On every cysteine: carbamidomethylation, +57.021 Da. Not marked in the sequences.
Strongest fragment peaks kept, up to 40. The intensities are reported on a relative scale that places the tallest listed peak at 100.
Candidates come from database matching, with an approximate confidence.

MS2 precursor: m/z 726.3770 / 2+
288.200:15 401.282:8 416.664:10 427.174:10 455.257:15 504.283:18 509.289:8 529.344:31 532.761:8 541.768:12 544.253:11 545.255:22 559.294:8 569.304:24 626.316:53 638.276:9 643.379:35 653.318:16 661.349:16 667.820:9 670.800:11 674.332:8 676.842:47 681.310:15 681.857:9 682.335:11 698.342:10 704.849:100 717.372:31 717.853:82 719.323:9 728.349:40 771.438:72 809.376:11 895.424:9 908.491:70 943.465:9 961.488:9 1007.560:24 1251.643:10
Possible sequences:
1. VTDEVHQNQILR (confident, 99%)
Modifications: none; Monoisotopic mass: 1450.7528 Da; Explained intensity: 60%; Observed mass: 1450.739 Da
Annotated peaks: 717.853 = p-NH3++, 771.438 = y6, 908.491 = y7, 626.316 = y10++, 676.842 = y11++, 643.379 = y5, 717.372 = p-H2O++, 529.344 = y4, 1007.560 = y8, 504.283 = y8++, 653.318 = a6, 681.310 = b6, 288.200 = y2, 544.253 = b5, 809.376 = b7, 1251.643 = y10, 427.174 = b4-H2O, 401.282 = y3

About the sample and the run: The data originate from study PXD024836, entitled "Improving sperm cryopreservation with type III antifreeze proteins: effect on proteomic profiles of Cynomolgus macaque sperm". Experimental condition: organism: Macaca fascicularis; material: sperm. The digesting enzyme was trypsin. The mass spectrometer was timsTOF Pro.